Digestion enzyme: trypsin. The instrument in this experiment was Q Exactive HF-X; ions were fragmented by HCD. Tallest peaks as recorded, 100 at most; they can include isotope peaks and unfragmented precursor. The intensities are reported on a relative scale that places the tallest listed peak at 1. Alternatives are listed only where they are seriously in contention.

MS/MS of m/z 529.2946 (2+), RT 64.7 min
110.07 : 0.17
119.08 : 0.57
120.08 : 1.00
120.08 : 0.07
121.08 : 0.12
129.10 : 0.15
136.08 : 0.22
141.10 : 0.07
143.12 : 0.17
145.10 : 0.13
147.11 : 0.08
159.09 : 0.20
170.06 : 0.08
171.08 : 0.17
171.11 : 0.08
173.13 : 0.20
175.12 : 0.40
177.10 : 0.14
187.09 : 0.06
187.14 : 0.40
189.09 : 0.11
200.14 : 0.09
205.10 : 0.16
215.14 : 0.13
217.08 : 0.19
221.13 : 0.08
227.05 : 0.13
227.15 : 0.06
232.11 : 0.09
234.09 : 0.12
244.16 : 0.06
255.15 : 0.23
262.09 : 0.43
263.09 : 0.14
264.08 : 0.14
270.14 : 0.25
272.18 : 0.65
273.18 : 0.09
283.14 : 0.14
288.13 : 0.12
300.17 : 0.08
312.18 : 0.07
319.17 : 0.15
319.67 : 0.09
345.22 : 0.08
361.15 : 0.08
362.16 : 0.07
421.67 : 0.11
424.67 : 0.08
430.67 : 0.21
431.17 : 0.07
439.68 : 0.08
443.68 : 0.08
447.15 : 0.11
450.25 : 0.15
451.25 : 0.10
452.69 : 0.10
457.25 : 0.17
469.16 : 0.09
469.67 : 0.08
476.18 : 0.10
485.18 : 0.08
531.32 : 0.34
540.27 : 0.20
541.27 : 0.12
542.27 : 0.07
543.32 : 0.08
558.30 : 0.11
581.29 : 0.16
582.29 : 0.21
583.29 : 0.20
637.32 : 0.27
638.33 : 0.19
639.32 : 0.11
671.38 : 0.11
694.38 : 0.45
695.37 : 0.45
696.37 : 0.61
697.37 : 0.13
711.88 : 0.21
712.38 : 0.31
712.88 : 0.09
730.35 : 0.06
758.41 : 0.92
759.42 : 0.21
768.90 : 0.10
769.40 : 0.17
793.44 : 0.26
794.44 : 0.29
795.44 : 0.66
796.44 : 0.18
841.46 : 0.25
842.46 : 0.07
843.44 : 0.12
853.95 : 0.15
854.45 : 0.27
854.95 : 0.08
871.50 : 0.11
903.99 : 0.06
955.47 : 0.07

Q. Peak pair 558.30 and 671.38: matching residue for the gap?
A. The gap equals 113.08 and corresponds to leucine or isoleucine (L/I), which has a residue mass of 113.08.

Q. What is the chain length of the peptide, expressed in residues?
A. 9 residues.

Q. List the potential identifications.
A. WISLTPQGR
Estimated probability: 95%

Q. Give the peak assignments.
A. [(175.12, "y(1)"), (457.25, "y(4)"), (558.30, "y(5)"), (671.38, "y(6)"), (758.41, "y(7)"), (871.50, "y(8)"), (300.17, "b(2)"), (272.18, "a(2)"), (159.09, "imm(W)"), (273.18, "a(2) 13C"), (759.42, "y(7) 13C")]
Probably mixed in: TC[Carbamidomethyl]VLMFQR, 2+, precursor 527.76. Ions: b(2) 262.09, b(3) 361.15, y(3) 450.25, y(4) 581.29, y(6) 793.44